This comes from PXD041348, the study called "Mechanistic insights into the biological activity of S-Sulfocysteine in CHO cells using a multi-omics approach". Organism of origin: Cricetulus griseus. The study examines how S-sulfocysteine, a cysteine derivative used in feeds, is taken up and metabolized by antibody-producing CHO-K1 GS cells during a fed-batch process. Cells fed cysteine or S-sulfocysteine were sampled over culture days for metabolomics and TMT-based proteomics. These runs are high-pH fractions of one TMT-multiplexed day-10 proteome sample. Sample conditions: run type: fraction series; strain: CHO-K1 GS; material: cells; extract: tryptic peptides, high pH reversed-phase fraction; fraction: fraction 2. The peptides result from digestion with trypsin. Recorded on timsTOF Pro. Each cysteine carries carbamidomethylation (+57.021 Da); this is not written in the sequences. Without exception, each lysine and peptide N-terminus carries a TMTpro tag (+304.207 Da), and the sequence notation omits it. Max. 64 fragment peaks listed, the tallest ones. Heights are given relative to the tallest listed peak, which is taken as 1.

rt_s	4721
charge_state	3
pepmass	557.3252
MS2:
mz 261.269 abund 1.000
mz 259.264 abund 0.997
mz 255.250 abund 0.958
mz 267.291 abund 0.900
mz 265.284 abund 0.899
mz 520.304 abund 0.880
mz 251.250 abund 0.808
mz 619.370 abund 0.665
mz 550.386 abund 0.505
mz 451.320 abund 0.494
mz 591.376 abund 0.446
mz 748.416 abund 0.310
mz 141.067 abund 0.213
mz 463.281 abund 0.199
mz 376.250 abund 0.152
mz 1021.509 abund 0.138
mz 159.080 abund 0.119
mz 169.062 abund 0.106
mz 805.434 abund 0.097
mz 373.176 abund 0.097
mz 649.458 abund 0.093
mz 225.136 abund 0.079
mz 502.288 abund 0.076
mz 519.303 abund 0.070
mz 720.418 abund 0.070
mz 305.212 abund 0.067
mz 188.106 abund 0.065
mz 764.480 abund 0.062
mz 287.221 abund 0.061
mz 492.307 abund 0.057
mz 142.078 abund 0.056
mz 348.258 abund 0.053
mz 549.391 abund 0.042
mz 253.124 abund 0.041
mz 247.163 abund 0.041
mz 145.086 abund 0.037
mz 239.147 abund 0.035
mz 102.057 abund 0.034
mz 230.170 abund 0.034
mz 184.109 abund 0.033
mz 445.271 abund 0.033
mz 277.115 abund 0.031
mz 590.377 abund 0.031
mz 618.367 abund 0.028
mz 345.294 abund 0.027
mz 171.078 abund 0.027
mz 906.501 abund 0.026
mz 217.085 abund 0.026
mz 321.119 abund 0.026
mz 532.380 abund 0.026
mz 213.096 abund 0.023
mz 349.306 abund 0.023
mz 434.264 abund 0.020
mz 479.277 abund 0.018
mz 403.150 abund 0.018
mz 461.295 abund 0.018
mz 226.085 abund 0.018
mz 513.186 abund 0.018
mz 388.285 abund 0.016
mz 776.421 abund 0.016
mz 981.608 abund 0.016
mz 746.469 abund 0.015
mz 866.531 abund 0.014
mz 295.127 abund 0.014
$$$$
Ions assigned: cleaved tag 305.212, a_1 348.258, b_1 376.250, b_2-H2O 445.271, y_1 451.320, b_2 463.281, a_3 492.307, b_3-H2O 502.288, b_3 520.304, y_2-H2O 532.380, y_2 550.386, a_4 591.376, b_4 619.370, y_3 649.458, a_5 720.418, y_4-H2O 746.469, b_5 748.416, y_4 764.480, b_6 805.434, b_8 1021.509
ID: ASGVEGTDVVK [99%]
Mods: only the fixed ones
Molecular formula: C60[13C]14H126N14[15N]4O24
Order not fixed by the main ion series: none